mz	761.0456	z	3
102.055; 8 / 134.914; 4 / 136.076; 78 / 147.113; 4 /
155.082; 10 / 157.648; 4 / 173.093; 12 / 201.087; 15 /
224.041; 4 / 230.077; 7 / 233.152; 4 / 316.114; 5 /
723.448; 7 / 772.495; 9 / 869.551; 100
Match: AEAEDVYELNDYPGVSLGLVK
Confidence: 60%
Measured neutral mass: 2280.115 Da
Fragment assignments:
102.055,immonium E
136.076,immonium Y
147.113,y1
155.082,internal-PG
173.093,a2
201.087,b2
230.077,internal-ND
316.114,internal-AED
772.495,y8
869.551,y9

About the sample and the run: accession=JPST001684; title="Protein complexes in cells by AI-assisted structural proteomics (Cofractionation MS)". The specimen is from Bacillus subtilis subsp. subtilis str. 168. Sample details: strain: 168. Enzymatic digestion was performed using trypsin. The instrument was Q Exactive.